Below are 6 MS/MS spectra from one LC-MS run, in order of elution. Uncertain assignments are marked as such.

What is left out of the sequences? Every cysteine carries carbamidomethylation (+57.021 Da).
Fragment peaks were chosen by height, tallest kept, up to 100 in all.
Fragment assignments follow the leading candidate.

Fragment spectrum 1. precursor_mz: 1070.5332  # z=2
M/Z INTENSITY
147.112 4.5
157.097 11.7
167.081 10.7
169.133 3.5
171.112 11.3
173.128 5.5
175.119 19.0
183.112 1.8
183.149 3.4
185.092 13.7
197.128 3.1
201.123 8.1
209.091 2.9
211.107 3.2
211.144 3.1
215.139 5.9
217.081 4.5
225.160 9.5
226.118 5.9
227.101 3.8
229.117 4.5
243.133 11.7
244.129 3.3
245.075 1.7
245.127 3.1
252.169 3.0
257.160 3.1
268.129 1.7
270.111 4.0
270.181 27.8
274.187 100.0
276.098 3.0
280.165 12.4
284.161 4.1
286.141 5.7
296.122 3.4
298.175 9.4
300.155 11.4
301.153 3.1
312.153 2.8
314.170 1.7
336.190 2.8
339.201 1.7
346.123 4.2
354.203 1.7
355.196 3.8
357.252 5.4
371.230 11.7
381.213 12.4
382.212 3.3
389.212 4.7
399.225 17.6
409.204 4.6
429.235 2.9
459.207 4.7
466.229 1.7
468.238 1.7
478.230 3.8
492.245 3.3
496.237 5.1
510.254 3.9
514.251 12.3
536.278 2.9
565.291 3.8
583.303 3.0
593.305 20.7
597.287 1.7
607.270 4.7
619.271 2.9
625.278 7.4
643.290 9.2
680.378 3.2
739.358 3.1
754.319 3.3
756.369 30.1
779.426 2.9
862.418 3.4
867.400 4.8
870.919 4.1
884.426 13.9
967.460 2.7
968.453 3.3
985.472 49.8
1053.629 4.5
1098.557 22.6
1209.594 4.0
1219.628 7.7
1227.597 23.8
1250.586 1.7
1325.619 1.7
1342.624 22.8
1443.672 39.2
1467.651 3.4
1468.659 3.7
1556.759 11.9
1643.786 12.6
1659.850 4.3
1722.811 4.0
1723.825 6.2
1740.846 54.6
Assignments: 175.119 -> y(1) +R, 274.187 -> y(2) +V, 389.212 -> y(3) +D, 536.278 -> y(4) +F, 593.305 -> y(5) +G, 756.369 -> y(6) +Y, 884.426 -> y(7) +Q, 985.472 -> y(8) +T, 1098.557 -> y(9) +I, 1227.597 -> y(10) +E, 1342.624 -> y(11) +D, 1443.672 -> y(12) +T, 1556.759 -> y(13) +L, 1643.786 -> y(14) +S, 1740.846 -> y(15) +P, 870.919 -> y(15)^2, 157.097 -> b(2) +VG, 270.181 -> b(3) +L, 399.225 -> b(4) +E, 583.303 -> b(6) +PS, 257.160 -> y(2)-17, 867.400 -> y(7)-17, 967.460 -> y(8)-18, 968.453 -> y(8)-17, 1209.594 -> y(10)-18, 1723.825 -> y(15)-17, 862.418 -> y(15)-17^2, 252.169 -> b(3)-18, 381.213 -> b(4)-18, 565.291 -> b(6)-18, 779.426 -> b(8)-18, 371.230 -> a(4), 167.081 -> internal-PS-18, 171.112 -> internal-GL, 173.128 -> internal-SL-28, 183.112 -> internal-SL-18, 185.092 -> internal-PS, 197.128 -> internal-LT-18, 201.123 -> internal-SL, 209.091 -> internal-EP-18, 215.139 -> internal-LT, 217.081 -> internal-TD, 227.101 -> internal-EP, 243.133 -> internal-LE, 245.075 -> internal-DE, 280.165 -> internal-PSL-18, 298.175 -> internal-PSL, 300.155 -> internal-GLE, 346.123 -> internal-TDE, 459.207 -> internal-LTDE, 514.251 -> internal-PSLTD, 643.290 -> internal-PSLTDE
Best candidate: VGLEPSLTDEITQYGFDVR as its M+1 isotope, probability 99%
Mods: none
Molecular formula: C95H147N23O33
Calculated monoisotopic mass: 2138.0532 Da

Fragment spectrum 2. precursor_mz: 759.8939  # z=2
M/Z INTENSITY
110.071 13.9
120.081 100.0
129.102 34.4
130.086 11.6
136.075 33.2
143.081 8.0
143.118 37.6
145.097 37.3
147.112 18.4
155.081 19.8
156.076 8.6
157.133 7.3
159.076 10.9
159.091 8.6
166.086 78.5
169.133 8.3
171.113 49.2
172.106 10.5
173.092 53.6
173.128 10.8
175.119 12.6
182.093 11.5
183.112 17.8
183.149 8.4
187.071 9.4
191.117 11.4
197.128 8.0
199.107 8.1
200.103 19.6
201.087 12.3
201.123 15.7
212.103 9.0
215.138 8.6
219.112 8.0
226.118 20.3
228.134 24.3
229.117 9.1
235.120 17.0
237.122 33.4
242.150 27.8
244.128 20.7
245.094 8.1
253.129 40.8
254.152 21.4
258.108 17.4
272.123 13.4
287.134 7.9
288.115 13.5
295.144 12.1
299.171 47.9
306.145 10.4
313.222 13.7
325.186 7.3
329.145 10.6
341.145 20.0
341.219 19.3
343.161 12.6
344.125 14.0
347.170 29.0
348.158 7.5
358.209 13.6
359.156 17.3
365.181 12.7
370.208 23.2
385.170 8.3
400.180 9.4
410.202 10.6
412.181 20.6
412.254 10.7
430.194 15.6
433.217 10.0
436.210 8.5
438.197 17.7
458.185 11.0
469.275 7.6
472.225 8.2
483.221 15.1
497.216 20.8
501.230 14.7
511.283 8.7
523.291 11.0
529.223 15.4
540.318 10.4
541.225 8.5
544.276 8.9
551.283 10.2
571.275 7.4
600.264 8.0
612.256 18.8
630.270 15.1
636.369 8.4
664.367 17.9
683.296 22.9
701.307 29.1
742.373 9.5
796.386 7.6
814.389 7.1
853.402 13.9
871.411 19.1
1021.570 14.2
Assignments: 166.086 -> y(1) +F, 237.122 -> y(2) +A, 365.181 -> y(3) +Q, 173.092 -> b(2) +TA, 244.128 -> b(3) +A, 359.156 -> b(4) +D, 430.194 -> b(5) +A, 501.230 -> b(6) +A, 630.270 -> b(7) +E, 701.307 -> b(8) +A, 814.389 -> b(9) +I, 871.411 -> b(10) +G, 219.112 -> y(2)-18, 347.170 -> y(3)-18, 348.158 -> y(3)-17, 155.081 -> b(2)-18, 226.118 -> b(3)-18, 341.145 -> b(4)-18, 412.181 -> b(5)-18, 483.221 -> b(6)-18, 612.256 -> b(7)-18, 683.296 -> b(8)-18, 796.386 -> b(9)-18, 853.402 -> b(10)-18, 145.097 -> a(2), 228.134 -> internal-GIG, 242.150 -> internal-AIG, 258.108 -> internal-AAD, 272.123 -> internal-AAE, 299.171 -> internal-GLQ, 329.145 -> internal-AADA, 341.219 -> internal-IGIG, 343.161 -> internal-AAEA, 370.208 -> internal-GLQA, 412.254 -> internal-IGLQ, 120.081 -> F immonium
Best candidate: TAADAAEAIGIGLQAF, probability 99%
Mods: none
Molecular formula: C67H107N17O23
Calculated monoisotopic mass: 1517.7726 Da
Error: +0.4 ppm

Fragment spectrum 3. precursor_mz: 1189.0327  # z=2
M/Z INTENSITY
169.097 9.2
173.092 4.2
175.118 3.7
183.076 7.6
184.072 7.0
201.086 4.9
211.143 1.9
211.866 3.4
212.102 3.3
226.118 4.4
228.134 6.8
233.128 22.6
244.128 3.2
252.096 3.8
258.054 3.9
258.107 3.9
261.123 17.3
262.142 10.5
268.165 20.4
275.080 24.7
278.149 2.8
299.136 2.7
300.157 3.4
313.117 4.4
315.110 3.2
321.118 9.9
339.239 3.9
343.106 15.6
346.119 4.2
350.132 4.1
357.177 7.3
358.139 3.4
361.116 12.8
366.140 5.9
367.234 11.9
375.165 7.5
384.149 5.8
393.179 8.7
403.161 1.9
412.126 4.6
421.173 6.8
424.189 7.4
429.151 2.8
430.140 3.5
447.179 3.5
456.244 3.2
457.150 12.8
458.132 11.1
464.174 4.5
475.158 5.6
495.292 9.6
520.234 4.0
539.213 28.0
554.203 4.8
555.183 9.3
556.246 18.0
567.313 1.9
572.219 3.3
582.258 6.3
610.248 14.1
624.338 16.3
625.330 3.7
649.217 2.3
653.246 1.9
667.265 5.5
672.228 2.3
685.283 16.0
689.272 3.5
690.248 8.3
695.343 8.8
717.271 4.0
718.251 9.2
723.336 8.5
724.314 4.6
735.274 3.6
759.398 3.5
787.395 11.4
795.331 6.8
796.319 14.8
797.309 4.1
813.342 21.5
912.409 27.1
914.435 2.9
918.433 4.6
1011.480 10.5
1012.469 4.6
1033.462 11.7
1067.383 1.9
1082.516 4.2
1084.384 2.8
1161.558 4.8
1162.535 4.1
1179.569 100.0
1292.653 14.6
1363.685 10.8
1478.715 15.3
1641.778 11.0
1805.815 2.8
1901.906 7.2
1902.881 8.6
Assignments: 262.142 -> y(2) +DK, 393.179 -> y(3) +M, 556.246 -> y(4) +Y, 685.283 -> y(5) +E, 813.342 -> y(6) +Q, 912.409 -> y(7) +V, 1011.480 -> y(8) +V, 1082.516 -> y(9) +A, 1179.569 -> y(10) +P, 1292.653 -> y(11) +L, 1363.685 -> y(12) +A, 1478.715 -> y(13) +D, 1641.778 -> y(14) +Y, 1901.906 -> y(16) +PY, 201.086 -> b(2) +EA, 361.116 -> b(3) +C, 475.158 -> b(4) +N, 735.274 -> b(6) +PY, 244.128 -> y(2)-18, 375.165 -> y(3)-18, 539.213 -> y(4)-17, 795.331 -> y(6)-18, 796.319 -> y(6)-17, 1161.558 -> y(10)-18, 1162.535 -> y(10)-17, 183.076 -> b(2)-18, 343.106 -> b(3)-18, 457.150 -> b(4)-18, 458.132 -> b(4)-17, 554.203 -> b(5)-18, 555.183 -> b(5)-17, 717.271 -> b(6)-18, 718.251 -> b(6)-17, 1067.383 -> b(9)-17, 173.092 -> a(2), 169.097 -> internal-PA, 211.143 -> internal-LP, 212.102 -> internal-NP, 228.134 -> internal-VQ, 233.128 -> internal-PY-28, 258.107 -> internal-QE, 261.123 -> internal-PY, 268.165 -> internal-PAV, 275.080 -> internal-CN, 300.157 -> internal-DAL, 346.119 -> internal-ACN, 350.132 -> internal-YDA, 357.177 -> internal-VQE, 367.234 -> internal-PAVV, 403.161 -> internal-QEY-18, 421.173 -> internal-QEY, 456.244 -> internal-VVQE, 495.292 -> internal-PAVVQ, 610.248 -> internal-PYYDA, 624.338 -> internal-PAVVQE, 723.336 -> internal-PYYDAL
Best candidate: EACNPYYDALPAVVQEYMDK as its M+1 isotope, probability 99%
Mods: only the fixed ones
Molecular formula: C105H154N24O35S2
Calculated monoisotopic mass: 2375.0450 Da

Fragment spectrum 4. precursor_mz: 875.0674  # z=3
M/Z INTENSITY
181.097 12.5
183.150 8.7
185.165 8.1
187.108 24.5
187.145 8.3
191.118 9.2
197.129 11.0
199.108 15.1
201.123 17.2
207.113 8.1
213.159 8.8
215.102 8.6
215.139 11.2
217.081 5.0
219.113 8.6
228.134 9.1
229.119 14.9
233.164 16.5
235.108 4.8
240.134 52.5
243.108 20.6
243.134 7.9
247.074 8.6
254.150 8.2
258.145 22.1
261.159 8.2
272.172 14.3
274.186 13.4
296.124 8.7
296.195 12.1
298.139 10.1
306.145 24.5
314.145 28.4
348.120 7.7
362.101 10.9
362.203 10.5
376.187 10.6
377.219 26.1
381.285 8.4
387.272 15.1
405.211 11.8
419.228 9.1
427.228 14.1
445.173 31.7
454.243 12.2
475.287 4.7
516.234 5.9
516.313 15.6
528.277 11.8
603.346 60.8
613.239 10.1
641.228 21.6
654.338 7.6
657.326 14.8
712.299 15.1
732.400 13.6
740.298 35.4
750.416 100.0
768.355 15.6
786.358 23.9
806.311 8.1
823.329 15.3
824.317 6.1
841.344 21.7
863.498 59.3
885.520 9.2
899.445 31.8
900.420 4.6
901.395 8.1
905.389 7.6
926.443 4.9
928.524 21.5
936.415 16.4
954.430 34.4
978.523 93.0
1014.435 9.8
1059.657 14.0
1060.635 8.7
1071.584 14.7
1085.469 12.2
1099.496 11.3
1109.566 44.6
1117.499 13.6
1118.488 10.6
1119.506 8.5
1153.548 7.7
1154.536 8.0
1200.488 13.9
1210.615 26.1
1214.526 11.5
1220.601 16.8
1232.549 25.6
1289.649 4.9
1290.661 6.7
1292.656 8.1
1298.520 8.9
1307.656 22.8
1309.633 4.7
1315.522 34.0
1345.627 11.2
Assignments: 274.186 -> y(2) +VR, 387.272 -> y(3) +I, 516.313 -> y(4) +E, 603.346 -> y(5) +S, 750.416 -> y(6) +F, 863.498 -> y(7) +L, 978.523 -> y(8) +D, 1109.566 -> y(9) +M, 1210.615 -> y(10) +T, 1307.656 -> y(11) +P, 654.338 -> y(11)^2, 641.228 -> b(5), 740.298 -> b(6) +V, 841.344 -> b(7) +T, 954.430 -> b(8) +I, 1085.469 -> b(9) +M, 1200.488 -> b(10) +D, 1315.522 -> b(11) +D, 732.400 -> y(6)-18, 1289.649 -> y(11)-18, 823.329 -> b(7)-18, 936.415 -> b(8)-18, 613.239 -> a(5), 712.299 -> a(6), 181.097 -> internal-PT-18, 185.165 -> internal-IV-28, 187.145 -> internal-TI-28, 197.129 -> internal-TI-18, 199.108 -> internal-PT, 201.123 -> internal-VT, 207.113 -> internal-FS-28, 213.159 -> internal-IV, 215.139 -> internal-TI, 217.081 -> internal-SE, 229.119 -> internal-DL, 233.164 -> internal-LF-28, 235.108 -> internal-FS, 243.134 -> internal-EI, 247.074 -> internal-MD, 261.159 -> internal-LF, 348.120 -> internal-TMD, 362.101 -> internal-MDD, 376.187 -> internal-DLF, 445.173 -> internal-DPTM, 1290.661 -> y(11)-18 M+1
Best candidate: WDSDHVTIMDDPTMDLFSEIVR as its M+1 isotope, probability 99%
Mods: none
Molecular formula: C114H172N28O39S2
Calculated monoisotopic mass: 2621.1778 Da

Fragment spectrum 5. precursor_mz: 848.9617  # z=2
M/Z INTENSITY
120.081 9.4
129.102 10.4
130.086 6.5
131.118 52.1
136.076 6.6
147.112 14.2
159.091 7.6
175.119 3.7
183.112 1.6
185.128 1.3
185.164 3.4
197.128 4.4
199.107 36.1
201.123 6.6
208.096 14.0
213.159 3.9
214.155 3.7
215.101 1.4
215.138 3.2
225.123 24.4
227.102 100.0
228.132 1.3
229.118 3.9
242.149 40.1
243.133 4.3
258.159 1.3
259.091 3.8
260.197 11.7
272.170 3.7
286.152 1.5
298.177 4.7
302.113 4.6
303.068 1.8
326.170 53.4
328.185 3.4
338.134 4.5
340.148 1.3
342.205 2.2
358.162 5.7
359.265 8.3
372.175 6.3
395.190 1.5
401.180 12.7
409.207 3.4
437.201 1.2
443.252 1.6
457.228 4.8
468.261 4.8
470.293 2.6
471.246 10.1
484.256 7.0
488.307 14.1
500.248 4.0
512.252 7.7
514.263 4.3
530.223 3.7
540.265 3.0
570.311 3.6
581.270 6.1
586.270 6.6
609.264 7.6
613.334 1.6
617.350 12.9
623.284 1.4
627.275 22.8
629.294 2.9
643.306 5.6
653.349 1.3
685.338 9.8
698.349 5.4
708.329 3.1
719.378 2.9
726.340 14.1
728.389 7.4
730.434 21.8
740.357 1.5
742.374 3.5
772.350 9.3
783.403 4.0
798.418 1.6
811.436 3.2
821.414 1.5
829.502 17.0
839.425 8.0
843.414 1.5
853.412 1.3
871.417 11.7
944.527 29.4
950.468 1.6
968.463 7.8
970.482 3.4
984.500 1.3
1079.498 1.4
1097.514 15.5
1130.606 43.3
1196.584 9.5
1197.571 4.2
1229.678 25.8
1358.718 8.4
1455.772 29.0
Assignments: no ion series assigned
Best candidate: no confident match

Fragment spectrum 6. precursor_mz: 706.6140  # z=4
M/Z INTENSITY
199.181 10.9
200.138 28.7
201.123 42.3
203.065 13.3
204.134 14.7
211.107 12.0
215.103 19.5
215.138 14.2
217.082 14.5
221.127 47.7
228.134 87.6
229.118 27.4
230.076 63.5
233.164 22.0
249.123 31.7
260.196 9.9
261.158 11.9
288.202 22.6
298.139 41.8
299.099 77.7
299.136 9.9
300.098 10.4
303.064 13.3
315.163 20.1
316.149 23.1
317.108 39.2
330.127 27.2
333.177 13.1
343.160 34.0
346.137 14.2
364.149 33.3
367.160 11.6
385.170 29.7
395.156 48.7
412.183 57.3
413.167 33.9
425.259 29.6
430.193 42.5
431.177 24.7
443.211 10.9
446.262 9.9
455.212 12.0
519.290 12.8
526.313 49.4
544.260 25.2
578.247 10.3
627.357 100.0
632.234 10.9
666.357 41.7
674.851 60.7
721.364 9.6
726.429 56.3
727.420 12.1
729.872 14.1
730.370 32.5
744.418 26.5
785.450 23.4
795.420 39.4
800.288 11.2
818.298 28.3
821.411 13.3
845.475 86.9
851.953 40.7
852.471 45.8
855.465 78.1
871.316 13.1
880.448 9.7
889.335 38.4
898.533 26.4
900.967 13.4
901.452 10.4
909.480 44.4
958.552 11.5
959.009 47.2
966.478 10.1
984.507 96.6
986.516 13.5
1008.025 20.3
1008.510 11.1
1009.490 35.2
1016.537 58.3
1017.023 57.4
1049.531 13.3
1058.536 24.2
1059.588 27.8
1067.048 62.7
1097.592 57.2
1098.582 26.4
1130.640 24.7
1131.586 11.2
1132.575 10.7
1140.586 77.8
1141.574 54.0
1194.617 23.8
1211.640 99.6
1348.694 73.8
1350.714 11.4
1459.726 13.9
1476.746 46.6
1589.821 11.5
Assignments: 288.202 -> y(2) +IR, 425.259 -> y(3) +H, 526.313 -> y(4) +T, 627.357 -> y(5) +T, 726.429 -> y(6) +V, 855.465 -> y(7) +E, 984.507 -> y(8) +E, 1097.592 -> y(9) +I, 1211.640 -> y(10) +N, 1348.694 -> y(11) +H, 674.851 -> y(11)^2, 1476.746 -> y(12) +Q, 1589.821 -> y(13) +L, 795.420 -> y(13)^2, 851.953 -> y(14)^2 +L, 909.480 -> y(15)^2 +D, 959.009 -> y(16)^2 +V, 1016.537 -> y(17)^2 +D, 1067.048 -> y(18)^2 +T, 1140.586 -> y(19)^2 +F, 228.134 -> b(2) +IN, 343.160 -> b(3) +D, 430.193 -> b(4) +S, 1194.617 -> y(10)-17, 1459.726 -> y(12)-17, 729.872 -> y(12)-18^2, 730.370 -> y(12)-17^2, 900.967 -> y(15)-17^2, 1008.025 -> y(17)-17^2, 1058.536 -> y(18)-17^2, 1131.586 -> y(19)-18^2, 211.107 -> b(2)-17, 412.183 -> b(4)-18, 413.167 -> b(4)-17, 200.138 -> a(2), 315.163 -> a(3), 201.123 -> internal-SI, 203.065 -> internal-DS, 215.103 -> internal-DV, 217.082 -> internal-TD, 221.127 -> internal-FT-28, 229.118 -> internal-DL, 230.076 -> internal-ND, 233.164 -> internal-IF-28, 249.123 -> internal-FT, 261.158 -> internal-IF, 298.139 -> internal-DSI-18, 299.099 -> internal-NDS-18, 316.149 -> internal-DSI, 317.108 -> internal-NDS, 330.127 -> internal-DVD, 346.137 -> internal-FTD-18, 364.149 -> internal-FTD, 431.177 -> internal-TDVD, 443.211 -> internal-DVDL
Best candidate: INDSIFTDVDLLQHNIEEVTTHIR as its M+1 isotope, probability 99%
Mods: none
Molecular formula: C123H196N34O42
Calculated monoisotopic mass: 2821.4246 Da

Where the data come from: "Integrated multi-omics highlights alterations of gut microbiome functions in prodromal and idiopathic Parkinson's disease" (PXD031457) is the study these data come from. Sample details: organism: human gut metagenome; material: feces. Protein cleavage by trypsin. Tandem mass spectra were obtained on Q Exactive HF.